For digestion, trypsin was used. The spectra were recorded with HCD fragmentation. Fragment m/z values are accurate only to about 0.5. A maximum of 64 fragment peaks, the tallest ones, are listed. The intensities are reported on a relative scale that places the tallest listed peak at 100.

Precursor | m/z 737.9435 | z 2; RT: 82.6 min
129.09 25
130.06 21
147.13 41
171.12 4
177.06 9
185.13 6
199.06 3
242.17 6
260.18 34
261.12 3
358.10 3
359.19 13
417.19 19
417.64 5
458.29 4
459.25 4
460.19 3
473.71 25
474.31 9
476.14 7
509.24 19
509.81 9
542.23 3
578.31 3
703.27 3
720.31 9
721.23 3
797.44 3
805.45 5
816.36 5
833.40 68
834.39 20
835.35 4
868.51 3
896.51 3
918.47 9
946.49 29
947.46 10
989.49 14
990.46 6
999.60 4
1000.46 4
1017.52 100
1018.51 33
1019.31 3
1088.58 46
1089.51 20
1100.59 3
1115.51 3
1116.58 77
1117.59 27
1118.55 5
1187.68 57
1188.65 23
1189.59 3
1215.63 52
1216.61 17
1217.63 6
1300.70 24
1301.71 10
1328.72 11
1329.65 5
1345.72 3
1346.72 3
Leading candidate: (cam)-FDRPFLIAVVLK
Assignment confidence: uncertain
Alternative assignments: FD(cam)RPFLIAVVLK, outside chance
Positional isomers that this scan does not fully resolve.
Measured neutral mass: 1473.872 Da
Labelled peaks (best match): 129.09: y1-H2O, 147.13: y1, 177.06: a1, 242.17: y2-H2O, 260.18: y2, 359.19: y3, 417.19: b6++, 458.29: y4, 459.25: b3-NH3, 473.71: b7++, 476.14: b3, 509.24: b8++, 578.31: y10++, 703.27: b5-NH3, 720.31: b5, 721.23: b5 13C, 805.45: a6, 816.36: b6-NH3, 833.40: b6, 834.39: b6 13C, 918.47: a7, 946.49: b7, 947.46: b7 13C, 989.49: a8, 1000.46: b8-NH3, 1017.52: b8, 1018.51: b8 13C, 1088.58: a9, 1116.58: b9, 1117.59: b9 13C, 1187.68: a10, 1215.63: b10, 1216.61: b10 13C, 1300.70: a11, 1328.72: b11, 1329.65: b11 13C